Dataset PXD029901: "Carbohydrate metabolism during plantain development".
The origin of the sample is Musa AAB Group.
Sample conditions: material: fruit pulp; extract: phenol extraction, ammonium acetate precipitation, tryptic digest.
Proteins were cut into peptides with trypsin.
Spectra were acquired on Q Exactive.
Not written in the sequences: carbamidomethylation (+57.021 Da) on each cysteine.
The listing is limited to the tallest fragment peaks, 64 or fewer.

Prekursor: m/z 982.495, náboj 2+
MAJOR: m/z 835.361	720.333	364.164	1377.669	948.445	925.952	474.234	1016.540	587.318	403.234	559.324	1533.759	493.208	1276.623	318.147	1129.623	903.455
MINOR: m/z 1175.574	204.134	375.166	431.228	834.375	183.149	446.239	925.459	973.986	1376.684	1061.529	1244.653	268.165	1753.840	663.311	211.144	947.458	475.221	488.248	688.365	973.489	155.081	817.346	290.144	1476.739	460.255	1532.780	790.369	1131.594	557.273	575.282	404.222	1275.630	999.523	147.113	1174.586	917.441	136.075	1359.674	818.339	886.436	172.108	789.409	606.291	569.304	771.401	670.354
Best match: LPGYGVTTNIIN(deam)GGLECGK
Match probability: 0.99
PTMs: deamidation on N12; Chemical formula: C85H138N22O29S; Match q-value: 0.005; Source protein: chitinase (GSMUA_190570.1, A0A804IH58); Location: 260-278; Observed mass: 1962.975 Da; Order taken from the database: none
Assigned peaks:
  136.075 imm. Y
  147.113 y1
  155.081 internal PG
  183.149 a2
  204.134 y2
  211.144 b2
  268.165 b3
  318.147 internal PGY
  364.164 y3
  375.166 internal PGYG
  403.234 a4
  431.228 b4
  460.255 a5
  474.234 internal PGYGV
  488.248 b5
  493.208 y4
  559.324 a6
  569.304 b6-18
  575.282 internal PGYGVT
  587.318 b6
  606.291 y5
  663.311 y6
  670.354 b7-18
  688.365 b7
  720.333 y7
  771.401 b8-18
  789.409 b8
  817.346 y8-18
  818.339 y8-17
  835.361 y8
  886.436 b9-17
  903.455 b9
  917.441 y18-17^2
  925.952 y18^2
  948.445 y9
  973.489 p-18^2
  973.986 p-17^2
  999.523 b10-17
  1016.540 b10
  1061.529 y10
  1129.623 b11
  1175.574 y11
  1244.653 b12
  1276.623 y12
  1377.669 y13
  1476.739 y14
  1533.759 y15
  1753.840 y17